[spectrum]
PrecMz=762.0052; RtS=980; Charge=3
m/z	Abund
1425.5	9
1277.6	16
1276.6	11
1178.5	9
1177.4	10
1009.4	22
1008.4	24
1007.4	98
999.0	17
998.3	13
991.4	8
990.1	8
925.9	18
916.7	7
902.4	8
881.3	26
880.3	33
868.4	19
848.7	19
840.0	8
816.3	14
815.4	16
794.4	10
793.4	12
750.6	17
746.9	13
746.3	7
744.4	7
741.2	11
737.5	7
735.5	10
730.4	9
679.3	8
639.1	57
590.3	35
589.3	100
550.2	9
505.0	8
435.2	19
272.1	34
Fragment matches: y2 at 272.1, y3 at 435.2, y4 at 550.2, y5 at 679.3, y6 at 793.4, y7 at 880.3, y8 at 1008.4, y8^2 at 505.0, y12^2 at 735.5, y14^2 at 848.7, b6 at 815.4, b7 at 902.4, b9 at 1177.4, b10 at 1276.6, b10^2 at 639.1, b12^2 at 746.3, b15^2 at 925.9, b16^2 at 1007.4, y8-NH3 at 991.4, b12-H2O^2 at 737.5, b4 or b9^2 at 589.3, b9 M+1 at 1178.5
Proposed sequence: [+229.1629]-GSSQPESC[+57.0215]DVQSNEDYPR, probability 99%
Mods: a TMT 6/10/11-plex tag on the N-terminus and carbamidomethylation on C8 | Calculated monoisotopic mass: 2282.9913 Da | Precursor mass error: +1.1 ppm | Explained intensity: 67% | Backbone bonds with an ion: 11 of 17 | From protein: F-box only protein 38 (FBXO38, Q6PIJ6) | Species: Homo sapiens | Measured neutral mass: 2282.994 Da | Residues whose order the peaks leave open: G1-Q4, P5-E6, C8-D9, P17-R18

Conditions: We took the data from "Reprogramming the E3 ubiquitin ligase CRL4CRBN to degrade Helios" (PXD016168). The biological material was derived from Homo sapiens. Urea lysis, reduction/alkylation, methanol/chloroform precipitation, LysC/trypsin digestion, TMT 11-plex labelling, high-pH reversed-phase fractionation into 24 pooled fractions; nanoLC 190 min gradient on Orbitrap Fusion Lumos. Sample details: run type: fraction series; strain: Jurkat; material: cells; health: T-cell acute lymphoblastic leukemia cell line; time: 4 hours; tmt channels: vehicle (DMSO) x3, ALV1 1 µM, ALV2 1 µM; fraction: 1. Peptides were generated by digestion with trypsin. Data were collected with CID fragmentation on Orbitrap Fusion Lumos. Fragment tolerance: 0.5 m/z.